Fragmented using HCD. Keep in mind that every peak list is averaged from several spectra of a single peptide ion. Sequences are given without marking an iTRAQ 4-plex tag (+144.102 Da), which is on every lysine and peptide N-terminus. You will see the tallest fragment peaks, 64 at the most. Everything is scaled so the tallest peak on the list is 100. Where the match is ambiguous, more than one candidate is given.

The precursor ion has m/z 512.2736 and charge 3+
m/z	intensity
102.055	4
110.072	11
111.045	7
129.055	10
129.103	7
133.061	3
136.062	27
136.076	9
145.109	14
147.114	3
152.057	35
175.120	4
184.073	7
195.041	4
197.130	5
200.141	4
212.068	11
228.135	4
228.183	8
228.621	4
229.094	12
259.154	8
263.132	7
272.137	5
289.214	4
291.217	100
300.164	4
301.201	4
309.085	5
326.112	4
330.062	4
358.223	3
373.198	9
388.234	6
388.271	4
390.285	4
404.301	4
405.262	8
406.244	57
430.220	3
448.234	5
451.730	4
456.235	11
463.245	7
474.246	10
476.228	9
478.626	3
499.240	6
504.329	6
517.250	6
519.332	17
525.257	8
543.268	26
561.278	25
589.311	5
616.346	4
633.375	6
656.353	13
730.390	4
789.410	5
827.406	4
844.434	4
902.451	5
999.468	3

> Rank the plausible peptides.
NNTSINNNIDK
Posterior probability: 99%

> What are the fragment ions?
291.217 = y1, 406.244 = y2, 519.332 = y3, 633.375 = y4, 259.154 = b1, 373.198 = b2, 474.246 = b3, 561.278 = b4, 902.451 = b7, 388.234 = y2-H2O, 616.346 = y4-NH3, 730.390 = y5-NH3, 844.434 = y6-NH3, 456.235 = b3-H2O, 543.268 = b4-H2O, 656.353 = b5-H2O, 999.468 = b8-NH3, 200.141 = internal IN-CO, 228.135 = internal IN, 229.094 = internal NN, 145.109 = intact tag

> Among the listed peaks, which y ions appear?
y1, y2, y3 and y4.

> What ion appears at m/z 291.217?
The peak at m/z 291.217 is the ion y1, which here means the last residue (K), charge 1+.

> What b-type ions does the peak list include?
b1, b2, b3, b4 and b7.